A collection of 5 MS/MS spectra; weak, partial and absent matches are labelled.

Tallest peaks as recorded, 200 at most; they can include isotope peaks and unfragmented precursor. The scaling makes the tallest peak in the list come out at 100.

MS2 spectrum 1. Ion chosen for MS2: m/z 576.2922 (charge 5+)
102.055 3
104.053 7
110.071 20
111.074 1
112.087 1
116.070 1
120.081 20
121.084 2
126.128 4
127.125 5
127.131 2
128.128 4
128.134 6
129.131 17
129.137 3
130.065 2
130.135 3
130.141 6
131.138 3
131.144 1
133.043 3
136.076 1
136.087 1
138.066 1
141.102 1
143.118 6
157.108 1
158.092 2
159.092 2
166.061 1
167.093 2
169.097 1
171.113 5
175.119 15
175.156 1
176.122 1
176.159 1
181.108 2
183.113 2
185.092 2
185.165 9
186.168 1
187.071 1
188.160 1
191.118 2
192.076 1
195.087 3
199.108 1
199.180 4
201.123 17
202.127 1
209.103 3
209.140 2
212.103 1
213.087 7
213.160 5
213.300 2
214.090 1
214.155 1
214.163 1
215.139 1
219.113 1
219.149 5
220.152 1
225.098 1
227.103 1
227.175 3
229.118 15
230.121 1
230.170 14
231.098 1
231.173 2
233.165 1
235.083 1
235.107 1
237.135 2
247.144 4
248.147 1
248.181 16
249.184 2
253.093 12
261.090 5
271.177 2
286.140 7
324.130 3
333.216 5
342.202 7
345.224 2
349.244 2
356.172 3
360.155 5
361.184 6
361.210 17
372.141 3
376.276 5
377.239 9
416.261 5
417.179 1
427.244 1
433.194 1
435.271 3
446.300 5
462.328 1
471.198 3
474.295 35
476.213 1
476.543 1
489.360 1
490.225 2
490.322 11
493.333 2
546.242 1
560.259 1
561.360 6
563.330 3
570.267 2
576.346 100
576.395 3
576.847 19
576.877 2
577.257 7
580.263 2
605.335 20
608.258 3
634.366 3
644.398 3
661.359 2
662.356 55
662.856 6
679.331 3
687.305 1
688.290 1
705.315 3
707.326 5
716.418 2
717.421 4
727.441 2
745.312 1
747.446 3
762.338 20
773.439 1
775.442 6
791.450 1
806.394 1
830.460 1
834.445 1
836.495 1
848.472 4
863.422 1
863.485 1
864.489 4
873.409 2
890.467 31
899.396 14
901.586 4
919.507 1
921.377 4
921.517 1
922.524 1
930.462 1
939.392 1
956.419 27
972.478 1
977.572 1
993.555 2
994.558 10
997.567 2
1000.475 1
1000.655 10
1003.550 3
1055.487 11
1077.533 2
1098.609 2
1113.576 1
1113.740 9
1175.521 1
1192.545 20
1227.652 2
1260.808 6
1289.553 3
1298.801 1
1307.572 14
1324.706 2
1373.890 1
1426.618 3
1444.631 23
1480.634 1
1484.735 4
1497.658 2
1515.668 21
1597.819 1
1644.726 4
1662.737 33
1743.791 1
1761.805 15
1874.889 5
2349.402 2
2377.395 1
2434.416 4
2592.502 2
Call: [TMT6plex]-MLMGLDLLVFAHDHVGHGQSEGER (99%)
What each peak is: 102.06 -> immonium E; 104.05 -> immonium M; 110.07 -> immonium H; 111.07 -> immonium H+i; 112.09 -> immonium R-NH3; 120.08 -> immonium F; 121.08 -> immonium F+i; 126.13 -> reporter ion; 127.13 -> reporter ion; 127.13 -> reporter ion; 128.13 -> reporter ion; 128.13 -> reporter ion; 129.13 -> reporter ion; 129.14 -> reporter ion; 130.14 -> reporter ion; 130.14 -> reporter ion; 131.14 -> reporter ion; 131.14 -> reporter ion; 143.12 -> internal GL-CO; 157.11 -> y1-H2O; 158.09 -> y1-NH3; 167.09 -> internal GH-CO; 171.11 -> internal GL; 175.12 -> y1; 176.12 -> y1+i; 181.11 -> internal AH-CO; 185.17 -> internal LV-CO; 186.17 -> internal LV-CO+i; 187.07 -> internal EG; 191.12 -> internal FA-CO; 195.09 -> internal GH; 199.18 -> internal LL-CO; 201.12 -> internal LD-CO; 202.13 -> internal LD-CO+i; 209.10 -> internal AH; 209.14 -> internal HV-CO; 213.16 -> internal LV; 219.11 -> internal FA; 219.15 -> internal VF-CO; 220.15 -> internal VF-CO+i; 225.10 -> internal HD-CO; 227.18 -> internal LL; 229.12 -> internal LD; 230.12 -> internal LD+i; 230.17 -> whole tag; 231.17 -> whole tag+i; 237.14 -> internal HV; 247.14 -> internal VF; 248.15 -> internal VF+i; 253.09 -> internal HD; 286.14 -> internal GLD; 324.13 -> internal AHD; 333.22 -> a1; 342.20 -> internal LDL; 356.17 -> internal FAH; 361.18 -> y3; 361.21 -> b1; 417.18 -> internal MGLD; 446.30 -> a2; 471.20 -> internal FAHD; 474.30 -> b2; 490.23 -> y4; 605.34 -> b3; 634.37 -> a4; 662.36 -> b4; 687.31 -> y6-H2O; 688.29 -> y6-NH3; 705.32 -> y6; 745.31 -> y7-NH3; 747.45 -> a5; 762.34 -> y7; 775.44 -> b5; 834.45 -> b13-H2O²⁺; 890.47 -> b6; 899.40 -> y8; 939.39 -> y9-NH3; 956.42 -> y9; 1003.55 -> b7; 1055.49 -> y10; 1175.52 -> y11-NH3; 1192.55 -> y11; 1289.55 -> y12-H2O; 1307.57 -> y12; 1426.62 -> y13-H2O; 1444.63 -> y13; 1497.66 -> y14-H2O; 1515.67 -> y14; 1644.73 -> y15-H2O; 1662.74 -> y15; 1743.79 -> y16-H2O; 1761.81 -> y16; 1874.89 -> y17

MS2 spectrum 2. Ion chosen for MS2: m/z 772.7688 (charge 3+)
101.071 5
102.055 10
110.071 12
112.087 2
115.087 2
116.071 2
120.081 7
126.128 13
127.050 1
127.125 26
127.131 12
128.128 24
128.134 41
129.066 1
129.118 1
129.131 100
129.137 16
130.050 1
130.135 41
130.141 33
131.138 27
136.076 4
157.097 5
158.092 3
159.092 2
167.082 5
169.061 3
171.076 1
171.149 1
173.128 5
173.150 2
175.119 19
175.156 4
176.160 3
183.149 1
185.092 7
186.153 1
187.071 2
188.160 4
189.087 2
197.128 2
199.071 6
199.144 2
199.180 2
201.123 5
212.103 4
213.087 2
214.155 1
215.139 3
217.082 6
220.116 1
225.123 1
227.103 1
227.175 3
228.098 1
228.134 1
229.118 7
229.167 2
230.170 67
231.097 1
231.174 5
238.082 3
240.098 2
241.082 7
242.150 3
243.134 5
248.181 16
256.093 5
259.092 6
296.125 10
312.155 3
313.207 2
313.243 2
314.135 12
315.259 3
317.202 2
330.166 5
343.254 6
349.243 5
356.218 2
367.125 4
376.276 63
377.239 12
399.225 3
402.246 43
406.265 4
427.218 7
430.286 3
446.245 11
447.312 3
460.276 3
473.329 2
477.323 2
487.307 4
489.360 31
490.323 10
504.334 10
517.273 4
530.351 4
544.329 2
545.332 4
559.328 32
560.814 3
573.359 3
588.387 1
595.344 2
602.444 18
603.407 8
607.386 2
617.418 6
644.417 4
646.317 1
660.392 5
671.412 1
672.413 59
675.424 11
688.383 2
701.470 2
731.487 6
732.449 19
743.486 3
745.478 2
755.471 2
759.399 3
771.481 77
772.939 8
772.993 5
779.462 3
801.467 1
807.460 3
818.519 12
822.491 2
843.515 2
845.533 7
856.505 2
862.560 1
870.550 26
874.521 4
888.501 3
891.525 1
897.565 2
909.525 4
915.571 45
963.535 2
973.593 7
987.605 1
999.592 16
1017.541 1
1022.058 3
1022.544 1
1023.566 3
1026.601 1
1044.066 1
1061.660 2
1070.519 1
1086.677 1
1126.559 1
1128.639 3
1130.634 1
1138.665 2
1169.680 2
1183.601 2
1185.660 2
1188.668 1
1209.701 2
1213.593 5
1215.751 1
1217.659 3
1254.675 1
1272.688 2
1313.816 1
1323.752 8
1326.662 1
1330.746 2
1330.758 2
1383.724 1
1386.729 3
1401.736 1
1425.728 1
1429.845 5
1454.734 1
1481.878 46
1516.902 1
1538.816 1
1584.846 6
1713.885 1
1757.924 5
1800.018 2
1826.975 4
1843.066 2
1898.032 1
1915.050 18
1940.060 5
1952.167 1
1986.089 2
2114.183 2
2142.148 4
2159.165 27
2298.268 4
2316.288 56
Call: [TMT6plex]-FLLELQISNNRLEDAGVR (98%)
What each peak is: 101.07 -> immonium Q; 102.06 -> immonium E; 112.09 -> immonium R-NH3; 120.08 -> immonium F; 126.13 -> reporter ion; 127.13 -> reporter ion; 127.13 -> reporter ion; 128.13 -> reporter ion; 128.13 -> reporter ion; 129.13 -> reporter ion; 129.14 -> reporter ion; 130.14 -> reporter ion; 130.14 -> reporter ion; 131.14 -> reporter ion; 158.09 -> y1-NH3; 175.12 -> y1; 230.17 -> whole tag; 231.17 -> whole tag+i; 349.24 -> a1; 377.24 -> b1; 402.25 -> y4; 490.32 -> b2; 517.27 -> y5; 603.41 -> b3; 646.32 -> y6; 732.45 -> b4; 759.40 -> y7; 845.53 -> b5; 973.59 -> b6; 1022.06 -> b16²⁺; 1086.68 -> b7; 1126.56 -> y10-NH3; 1213.59 -> y11-NH3; 1454.73 -> y13-NH3; 1584.85 -> y14; 1713.89 -> y15; 1800.02 -> b13; 1826.98 -> y16; 1898.03 -> b14-NH3; 1915.05 -> b14; 1940.06 -> y17; 1986.09 -> b15; 2316.29 -> precursor
Probable co-eluting peptide: [TMT6plex]-SELIVVEEGSEPSELIK[TMT6plex] (3+, m/z 772.77): 376.28 -> y1; 446.25 -> b2; 489.36 -> y2; 559.33 -> b3; 602.44 -> y3; 672.41 -> b4; 731.49 -> y4; 771.48 -> b5; 818.52 -> y5; 870.55 -> b6; 915.57 -> y6; 999.59 -> b7; 1128.64 -> b8; 1185.66 -> b9; 1188.67 -> y9; 1272.69 -> b10; 1401.74 -> b11

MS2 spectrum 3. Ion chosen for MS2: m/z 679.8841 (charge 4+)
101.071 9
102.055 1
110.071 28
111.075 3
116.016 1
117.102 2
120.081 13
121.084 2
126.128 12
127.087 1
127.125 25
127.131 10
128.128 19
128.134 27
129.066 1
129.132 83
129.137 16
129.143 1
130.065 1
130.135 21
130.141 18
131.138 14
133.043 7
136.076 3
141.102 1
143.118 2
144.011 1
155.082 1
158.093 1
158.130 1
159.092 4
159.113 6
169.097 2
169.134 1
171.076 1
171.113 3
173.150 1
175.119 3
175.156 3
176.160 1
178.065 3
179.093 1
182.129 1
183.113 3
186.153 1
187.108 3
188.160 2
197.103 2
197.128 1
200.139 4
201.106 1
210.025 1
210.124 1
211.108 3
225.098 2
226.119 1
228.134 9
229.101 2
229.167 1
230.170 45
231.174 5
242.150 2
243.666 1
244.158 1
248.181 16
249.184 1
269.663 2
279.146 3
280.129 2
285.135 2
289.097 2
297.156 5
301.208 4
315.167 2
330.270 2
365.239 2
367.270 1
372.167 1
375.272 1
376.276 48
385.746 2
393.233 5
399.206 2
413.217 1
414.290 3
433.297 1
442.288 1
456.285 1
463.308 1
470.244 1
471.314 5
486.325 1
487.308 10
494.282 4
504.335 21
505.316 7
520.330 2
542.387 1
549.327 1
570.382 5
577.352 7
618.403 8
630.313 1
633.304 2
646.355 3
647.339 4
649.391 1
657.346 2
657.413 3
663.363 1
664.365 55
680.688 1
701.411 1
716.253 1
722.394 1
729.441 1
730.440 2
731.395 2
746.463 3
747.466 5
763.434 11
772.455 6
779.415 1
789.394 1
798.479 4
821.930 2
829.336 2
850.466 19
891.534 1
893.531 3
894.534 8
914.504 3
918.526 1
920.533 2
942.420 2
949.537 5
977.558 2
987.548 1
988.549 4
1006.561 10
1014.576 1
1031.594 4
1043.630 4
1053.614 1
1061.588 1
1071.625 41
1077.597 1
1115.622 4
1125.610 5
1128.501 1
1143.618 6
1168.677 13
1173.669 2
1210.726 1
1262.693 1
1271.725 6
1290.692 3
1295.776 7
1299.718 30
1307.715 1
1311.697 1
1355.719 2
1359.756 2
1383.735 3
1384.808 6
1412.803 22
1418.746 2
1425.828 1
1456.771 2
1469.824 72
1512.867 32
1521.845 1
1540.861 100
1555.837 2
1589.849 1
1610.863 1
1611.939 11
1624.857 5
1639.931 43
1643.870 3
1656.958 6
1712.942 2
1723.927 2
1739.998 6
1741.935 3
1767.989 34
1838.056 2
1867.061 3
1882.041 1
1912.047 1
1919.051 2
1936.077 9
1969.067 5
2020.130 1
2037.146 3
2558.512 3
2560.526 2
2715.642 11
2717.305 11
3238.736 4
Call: [TMT6plex]-YTYGK[TMT6plex]PMLGAVQVSVC[Carbamidomethyl]QK[TMT6plex] (99%)
What each peak is: 101.07 -> immonium Q; 126.13 -> reporter ion; 127.13 -> reporter ion; 127.13 -> reporter ion; 128.13 -> reporter ion; 128.13 -> reporter ion; 129.07 -> internal GA; 129.13 -> reporter ion; 129.14 -> reporter ion; 129.14 -> reporter ion; 130.14 -> reporter ion; 130.14 -> reporter ion; 131.14 -> reporter ion; 133.04 -> immonium C(cam); 136.08 -> immonium Y; 143.12 -> internal LG-CO; 159.11 -> internal VS-CO; 169.10 -> internal VS-H2O; 171.11 -> internal LG; 187.11 -> internal VS; 200.14 -> internal VQ-CO; 201.11 -> internal PM-CO; 228.13 -> internal VQ; 229.10 -> internal PM; 230.17 -> whole tag; 231.17 -> whole tag+i; 242.15 -> internal LGA; 244.16 -> y2-NH3²⁺; 289.10 -> internal C[Carbamidomethyl]Q; 297.16 -> internal QVS-H2O; 315.17 -> internal QVS; 365.24 -> a1; 376.28 -> y1; 393.23 -> b1; 399.21 -> internal PMLG; 470.24 -> internal PMLGA; 486.33 -> y2-H2O; 487.31 -> y2-NH3; 494.28 -> b2; 504.34 -> y2; 646.36 -> y3-H2O; 647.34 -> y3-NH3; 657.35 -> b3; 664.37 -> y3; 763.43 -> y4; 850.47 -> y5; 949.54 -> y6; 1043.63 -> a5; 1053.61 -> b5-H2O; 1071.63 -> b5; 1077.60 -> y7; 1168.68 -> b6; 1271.73 -> a7; 1299.72 -> b7; 1384.81 -> a8; 1412.80 -> b8; 1469.82 -> b9; 1512.87 -> a10; 1540.86 -> b10; 1611.94 -> a11; 1639.93 -> b11; 1740.00 -> a12; 1767.99 -> b12; 1867.06 -> b13; 1936.08 -> b14-H2O

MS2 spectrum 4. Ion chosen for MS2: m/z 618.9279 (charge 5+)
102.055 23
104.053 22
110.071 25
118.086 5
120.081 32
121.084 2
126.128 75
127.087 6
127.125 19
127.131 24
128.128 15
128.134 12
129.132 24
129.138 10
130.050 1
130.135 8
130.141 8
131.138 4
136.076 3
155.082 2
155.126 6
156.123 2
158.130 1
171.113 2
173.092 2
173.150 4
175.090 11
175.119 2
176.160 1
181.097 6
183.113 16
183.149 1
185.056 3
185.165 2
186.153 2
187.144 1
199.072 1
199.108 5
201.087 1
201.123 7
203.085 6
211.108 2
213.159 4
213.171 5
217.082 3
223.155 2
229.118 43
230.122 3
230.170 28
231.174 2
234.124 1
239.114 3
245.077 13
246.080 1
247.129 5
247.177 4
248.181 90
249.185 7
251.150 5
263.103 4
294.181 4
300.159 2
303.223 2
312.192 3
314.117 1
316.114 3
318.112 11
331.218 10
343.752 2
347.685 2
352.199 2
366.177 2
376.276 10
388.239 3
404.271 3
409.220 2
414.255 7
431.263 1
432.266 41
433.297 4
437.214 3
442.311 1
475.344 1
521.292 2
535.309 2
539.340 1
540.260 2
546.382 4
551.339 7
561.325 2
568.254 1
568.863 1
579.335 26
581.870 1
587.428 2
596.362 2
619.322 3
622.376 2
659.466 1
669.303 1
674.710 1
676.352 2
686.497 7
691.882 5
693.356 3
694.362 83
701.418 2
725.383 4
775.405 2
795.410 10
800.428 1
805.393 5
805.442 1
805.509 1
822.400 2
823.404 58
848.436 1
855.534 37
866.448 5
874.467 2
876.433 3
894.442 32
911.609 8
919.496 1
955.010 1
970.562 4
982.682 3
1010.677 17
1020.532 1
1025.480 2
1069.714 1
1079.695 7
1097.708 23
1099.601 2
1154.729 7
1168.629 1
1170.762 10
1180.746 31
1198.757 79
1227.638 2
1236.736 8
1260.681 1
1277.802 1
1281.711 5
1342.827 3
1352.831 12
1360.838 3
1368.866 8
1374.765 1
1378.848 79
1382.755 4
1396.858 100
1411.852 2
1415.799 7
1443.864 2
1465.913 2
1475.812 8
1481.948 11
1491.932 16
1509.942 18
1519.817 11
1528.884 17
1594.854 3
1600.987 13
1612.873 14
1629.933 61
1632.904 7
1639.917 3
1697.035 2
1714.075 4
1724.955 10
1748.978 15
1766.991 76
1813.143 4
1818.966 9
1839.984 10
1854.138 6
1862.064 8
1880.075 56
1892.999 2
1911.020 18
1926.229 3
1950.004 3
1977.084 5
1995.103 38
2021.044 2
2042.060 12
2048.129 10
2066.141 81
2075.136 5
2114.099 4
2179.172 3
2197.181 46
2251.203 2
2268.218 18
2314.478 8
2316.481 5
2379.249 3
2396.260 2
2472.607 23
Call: no peptide assigned

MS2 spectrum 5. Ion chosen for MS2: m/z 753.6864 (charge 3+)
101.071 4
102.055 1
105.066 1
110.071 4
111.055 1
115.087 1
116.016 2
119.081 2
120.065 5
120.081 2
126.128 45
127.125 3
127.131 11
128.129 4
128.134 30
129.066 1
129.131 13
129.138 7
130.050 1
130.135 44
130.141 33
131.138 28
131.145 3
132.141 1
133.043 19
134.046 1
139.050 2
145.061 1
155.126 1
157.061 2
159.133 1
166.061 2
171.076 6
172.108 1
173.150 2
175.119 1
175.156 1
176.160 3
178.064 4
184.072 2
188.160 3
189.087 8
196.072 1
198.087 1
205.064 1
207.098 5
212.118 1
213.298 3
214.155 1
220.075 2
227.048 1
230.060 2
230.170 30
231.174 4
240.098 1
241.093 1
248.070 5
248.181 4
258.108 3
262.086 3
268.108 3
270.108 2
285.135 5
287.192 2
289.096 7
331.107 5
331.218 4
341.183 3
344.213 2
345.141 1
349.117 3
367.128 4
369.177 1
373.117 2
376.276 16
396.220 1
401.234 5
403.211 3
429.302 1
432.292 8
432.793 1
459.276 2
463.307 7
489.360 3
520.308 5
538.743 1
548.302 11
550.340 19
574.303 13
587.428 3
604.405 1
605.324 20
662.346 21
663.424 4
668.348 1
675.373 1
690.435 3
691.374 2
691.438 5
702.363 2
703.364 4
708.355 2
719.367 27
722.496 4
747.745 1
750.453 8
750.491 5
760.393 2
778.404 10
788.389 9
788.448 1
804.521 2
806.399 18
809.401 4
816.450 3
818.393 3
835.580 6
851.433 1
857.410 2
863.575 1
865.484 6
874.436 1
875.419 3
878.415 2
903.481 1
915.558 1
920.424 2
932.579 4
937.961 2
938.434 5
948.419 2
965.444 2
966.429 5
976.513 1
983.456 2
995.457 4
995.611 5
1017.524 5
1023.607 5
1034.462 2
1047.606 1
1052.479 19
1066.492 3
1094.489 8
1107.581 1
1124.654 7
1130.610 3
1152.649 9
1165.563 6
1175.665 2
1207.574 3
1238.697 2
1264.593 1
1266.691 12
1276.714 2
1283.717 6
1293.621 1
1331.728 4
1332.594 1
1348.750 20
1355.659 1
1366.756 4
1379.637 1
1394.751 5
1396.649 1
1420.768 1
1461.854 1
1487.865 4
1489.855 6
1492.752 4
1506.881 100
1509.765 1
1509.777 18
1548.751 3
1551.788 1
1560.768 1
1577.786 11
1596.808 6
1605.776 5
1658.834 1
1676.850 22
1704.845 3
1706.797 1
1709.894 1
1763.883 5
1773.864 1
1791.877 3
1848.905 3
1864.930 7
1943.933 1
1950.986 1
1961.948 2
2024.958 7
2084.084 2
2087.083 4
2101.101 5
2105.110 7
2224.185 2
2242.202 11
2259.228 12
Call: unidentified

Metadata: The specimen is from Homo sapiens. Protease for the digest: trypsin. The mass spectrometer used for acquisition was Q Exactive HF-X. The software merged each recognised isotope cluster into one peak at charge 1.